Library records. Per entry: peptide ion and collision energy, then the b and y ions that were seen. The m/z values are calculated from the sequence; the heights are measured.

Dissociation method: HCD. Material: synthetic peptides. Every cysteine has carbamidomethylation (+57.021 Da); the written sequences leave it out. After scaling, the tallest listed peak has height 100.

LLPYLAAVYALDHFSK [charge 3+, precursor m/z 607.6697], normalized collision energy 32
m/z 147.113 (10) <y1>
m/z 227.175 (56) <b2>
m/z 259.640 (4) <y4^2+>
m/z 373.695 (11) <y6^2+>
m/z 381.213 (17) <y3>
m/z 409.214 (11) <y7^2+>
m/z 490.745 (25) <y8^2+>
m/z 518.272 (46) <y4>
m/z 540.280 (11) <y9^2+>
m/z 575.798 (14) <y10^2+>
m/z 611.317 (22) <y11^2+>
m/z 633.299 (37) <y5>
m/z 667.859 (38) <y12^2+>
m/z 746.383 (52) <y6>
m/z 749.390 (23) <y13^2+>
m/z 797.917 (35) <y14^2+>
m/z 817.420 (73) <y7>
m/z 980.484 (100) <y8>
m/z 1079.552 (41) <y9>
m/z 1150.589 (46) <y10>
m/z 1221.626 (39) <y11>
m/z 1334.710 (22) <y12>
m/z 1497.774 (4) <y13>

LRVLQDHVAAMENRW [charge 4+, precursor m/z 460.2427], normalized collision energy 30
m/z 205.097 (3) <y1>
m/z 238.124 (1) <y3^2+>
m/z 270.192 (1) <b2>
m/z 302.646 (1) <y4^2+>
m/z 361.198 (6) <y2>
m/z 368.166 (1) <y5^2+>
m/z 369.261 (1) <b3>
m/z 431.748 (69) <b7^2+>
m/z 455.243 (1) <b12^3+>
m/z 475.241 (47) <y3>
m/z 481.283 (44) <b8^2+>
m/z 482.345 (1) <b4>
m/z 516.801 (100) <b9^2+>
m/z 545.291 (1) <b14^3+>
m/z 552.320 (87) <b10^2+>
m/z 604.284 (43) <y4>
m/z 610.404 (1) <b5>
m/z 617.840 (3) <b11^2+>
m/z 682.361 (1) <b12^2+>
m/z 725.430 (9) <b6>
m/z 735.324 (3) <y5>
m/z 862.489 (8) <b7>
m/z 877.398 (1) <y7>
m/z 961.558 (1) <b8>

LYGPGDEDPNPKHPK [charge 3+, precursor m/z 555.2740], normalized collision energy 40
m/z 147.113 (24) <y1>
m/z 244.166 (100) <y2>
m/z 277.155 (21) <b2>
m/z 303.690 (6) <y5^2+>
m/z 334.176 (6) <b3>
m/z 360.711 (3) <y6^2+>
m/z 381.224 (34) <y3>
m/z 409.238 (25) <y7^2+>
m/z 466.751 (5) <y8^2+>
m/z 531.272 (5) <y9^2+>
m/z 588.786 (4) <y10^2+>
m/z 606.372 (49) <y5>
m/z 617.297 (12) <y11^2+>
m/z 665.823 (12) <y12^2+>
m/z 694.334 (19) <y13^2+>
m/z 720.415 (7) <y6>
m/z 817.468 (58) <y7>
m/z 932.495 (8) <y8>
m/z 1061.537 (5) <y9>
m/z 1233.586 (7) <y11>

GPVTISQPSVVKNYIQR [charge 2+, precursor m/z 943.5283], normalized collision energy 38
m/z 155.081 (43) <b2>
m/z 175.119 (27) <y1>
m/z 254.150 (18) <b3>
m/z 303.178 (7) <y2>
m/z 355.198 (20) <b4>
m/z 416.262 (6) <y3>
m/z 579.325 (7) <y4>
m/z 602.346 (5) <y10^2+>
m/z 693.368 (12) <y5>
m/z 821.463 (14) <y6>
m/z 920.531 (13) <y7>
m/z 1019.600 (4) <y8>
m/z 1106.632 (12) <y9>
m/z 1203.684 (100) <y10>
m/z 1331.743 (9) <y11>
m/z 1418.775 (45) <y12>
m/z 1531.859 (11) <y13>
m/z 1632.907 (6) <y14>

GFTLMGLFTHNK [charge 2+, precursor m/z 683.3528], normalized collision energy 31
m/z 147.113 (5) <y1>
m/z 205.097 (38) <b2>
m/z 261.156 (27) <y2>
m/z 306.145 (100) <b3>
m/z 380.211 (4) <y6^2+>
m/z 398.215 (37) <y3>
m/z 408.722 (3) <y7^2+>
m/z 419.229 (17) <b4>
m/z 474.242 (15) <y8^2+>
m/z 499.262 (30) <y4>
m/z 530.784 (10) <y9^2+>
m/z 550.269 (3) <b5>
m/z 581.308 (12) <y10^2+>
m/z 607.291 (2) <b6>
m/z 646.331 (30) <y5>
m/z 654.842 (1) <y11^2+>
m/z 720.375 (1) <b7>
m/z 759.415 (12) <y6>
m/z 816.436 (86) <y7>
m/z 867.443 (1) <b8>
m/z 947.477 (68) <y8>
m/z 968.491 (1) <b9>
m/z 1060.561 (20) <y9>
m/z 1161.609 (12) <y10>
m/z 1219.593 (1) <b11>

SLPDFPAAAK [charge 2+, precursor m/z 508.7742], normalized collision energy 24
m/z 147.113 (2) <y1>
m/z 201.123 (7) <b2>
m/z 408.716 (100) <y8^2+>
m/z 457.277 (2) <y5>
m/z 465.258 (1) <y9^2+>
m/z 604.345 (4) <y6>
m/z 719.372 (3) <y7>
m/z 816.425 (27) <y8>

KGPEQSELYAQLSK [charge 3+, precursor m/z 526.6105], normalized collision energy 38
m/z 147.113 (21) <y1>
m/z 186.124 (4) <b2>
m/z 206.613 (1) <b4^2+>
m/z 234.145 (52) <y2>
m/z 270.642 (4) <b5^2+>
m/z 283.176 (2) <b3>
m/z 314.158 (2) <b6^2+>
m/z 347.229 (50) <y3>
m/z 355.198 (5) <y6^2+>
m/z 378.680 (1) <b7^2+>
m/z 435.222 (1) <b8^2+>
m/z 475.287 (26) <y4>
m/z 476.261 (10) <y8^2+>
m/z 540.278 (22) <b5>
m/z 546.325 (100) <y5>
m/z 627.310 (27) <b6>
m/z 709.388 (78) <y6>
m/z 756.352 (78) <b7>
m/z 822.472 (23) <y7>
m/z 869.436 (33) <b8>
m/z 951.515 (2) <y8>
m/z 1032.500 (3) <b9>
m/z 1038.547 (2) <y9>
m/z 1103.537 (1) <b10>

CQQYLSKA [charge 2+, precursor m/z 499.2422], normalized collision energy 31
m/z 218.150 (67) <y2>
m/z 289.096 (93) <b2>
m/z 305.182 (100) <y3>
m/z 417.155 (64) <b3>
m/z 418.266 (45) <y4>
m/z 454.718 (7) <b7^2+>
m/z 580.218 (41) <b4>
m/z 581.329 (53) <y5>
m/z 693.302 (10) <b5>
m/z 709.388 (49) <y6>
m/z 780.334 (7) <b6>
m/z 837.446 (9) <y7>

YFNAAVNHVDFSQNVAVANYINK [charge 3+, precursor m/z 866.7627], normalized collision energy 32
m/z 147.113 (5) <y1>
m/z 261.156 (41) <y2>
m/z 311.139 (34) <b2>
m/z 374.240 (23) <y3>
m/z 425.182 (26) <b3>
m/z 496.219 (10) <b4>
m/z 537.303 (16) <y4>
m/z 566.265 (4) <b10^2+>
m/z 567.256 (9) <b5>
m/z 639.799 (2) <b11^2+>
m/z 651.346 (26) <y5>
m/z 666.325 (4) <b6>
m/z 683.315 (6) <b12^2+>
m/z 722.383 (57) <y6>
m/z 747.344 (8) <b13^2+>
m/z 804.365 (12) <b14^2+>
m/z 821.452 (47) <y7>
m/z 853.900 (7) <b15^2+>
m/z 889.418 (4) <b16^2+>
m/z 892.489 (100) <y8>
m/z 909.960 (2) <y16^2+>
m/z 917.426 (8) <b8>
m/z 991.557 (15) <y9>
m/z 1016.495 (13) <b9>
m/z 1016.516 (13) <y18^2+>
m/z 1052.035 (3) <y19^2+>
m/z 1087.553 (3) <y20^2+>
m/z 1105.600 (16) <y10>
m/z 1131.522 (14) <b10>
m/z 1144.575 (9) <y21^2+>
m/z 1218.109 (2) <y22^2+>
m/z 1278.590 (10) <b11>
m/z 1320.691 (5) <y12>
m/z 1365.622 (5) <b12>
m/z 1493.681 (4) <b13>
m/z 1582.786 (3) <y14>
m/z 1607.724 (4) <b14>

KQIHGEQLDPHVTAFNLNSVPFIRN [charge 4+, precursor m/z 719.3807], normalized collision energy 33
m/z 133.061 (2) <y1>
m/z 257.161 (1) <b2>
m/z 289.162 (2) <y2>
m/z 323.687 (23) <y5^2+>
m/z 370.245 (2) <b3>
m/z 373.221 (1) <y6^2+>
m/z 402.246 (4) <y3>
m/z 411.217 (1) <b7^2+>
m/z 467.759 (1) <b8^2+>
m/z 495.260 (1) <b13^3+>
m/z 507.304 (4) <b4>
m/z 518.939 (1) <b14^3+>
m/z 525.272 (7) <b9^2+>
m/z 549.314 (7) <y4>
m/z 564.325 (1) <b5>
m/z 567.962 (1) <b15^3+>
m/z 573.799 (1) <b10^2+>
m/z 605.976 (7) <b16^3+>
m/z 642.328 (5) <b11^2+>
m/z 643.671 (1) <b17^3+>
m/z 646.367 (100) <y5>
m/z 691.862 (5) <b12^2+>
m/z 693.368 (2) <b6>
m/z 710.696 (3) <b19^3+>
m/z 742.386 (3) <b13^2+>
m/z 745.436 (4) <y6>
m/z 777.905 (7) <b14^2+>
m/z 821.426 (1) <b7>
m/z 832.468 (7) <y7>
m/z 851.439 (9) <b15^2+>
m/z 908.460 (26) <b16^2+>
m/z 934.510 (1) <b8>
m/z 946.510 (5) <y8>
m/z 965.003 (7) <b17^2+>
m/z 1022.024 (1) <b18^2+>
m/z 1049.537 (19) <b9>
m/z 1065.540 (3) <b19^2+>
m/z 1382.718 (1) <b12>

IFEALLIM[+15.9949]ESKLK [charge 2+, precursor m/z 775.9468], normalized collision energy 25
m/z 147.113 (28) <y1>
m/z 260.197 (26) <y2>
m/z 261.160 (69) <b2>
m/z 388.292 (10) <y3>
m/z 390.202 (39) <b3>
m/z 461.239 (79) <b4>
m/z 475.324 (17) <y4>
m/z 574.324 (64) <b5>
m/z 581.349 (30) <y10^2+>
m/z 604.366 (18) <y5>
m/z 645.871 (68) <y11^2+>
m/z 687.408 (67) <b6>
m/z 719.405 (80) <y12^2+>
m/z 751.402 (64) <y6>
m/z 800.492 (40) <b7>
m/z 864.486 (100) <y7>
m/z 947.527 (10) <b8>
m/z 977.570 (98) <y8>
m/z 1076.570 (8) <b9>
m/z 1090.654 (54) <y9>
m/z 1161.691 (45) <y10>
m/z 1163.602 (8) <b10>
m/z 1290.734 (59) <y11>
m/z 1404.781 (23) <b12>
m/z 1437.802 (4) <y12>

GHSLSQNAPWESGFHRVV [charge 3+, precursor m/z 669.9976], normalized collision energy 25
m/z 195.088 (81) <b2>
m/z 282.120 (21) <b3>
m/z 362.672 (14) <b7^2+>
m/z 373.256 (13) <y3>
m/z 395.204 (6) <b4>
m/z 398.191 (8) <b8^2+>
m/z 401.222 (24) <y7^2+>
m/z 465.743 (4) <y8^2+>
m/z 482.236 (7) <b5>
m/z 510.315 (8) <y4>
m/z 539.757 (7) <b10^2+>
m/z 604.278 (8) <b11^2+>
m/z 607.309 (89) <y10^2+>
m/z 610.294 (14) <b6>
m/z 642.828 (16) <y11^2+>
m/z 647.794 (4) <b12^2+>
m/z 699.849 (12) <y12^2+>
m/z 714.405 (20) <y6>
m/z 724.337 (20) <b7>
m/z 795.374 (62) <b8>
m/z 801.437 (52) <y7>
m/z 807.395 (39) <y14^2+>
m/z 818.369 (7) <b15^2+>
m/z 863.937 (30) <y15^2+>
m/z 907.453 (100) <y16^2+>
m/z 930.479 (20) <y8>
m/z 1116.558 (16) <y9>
m/z 1213.611 (46) <y10>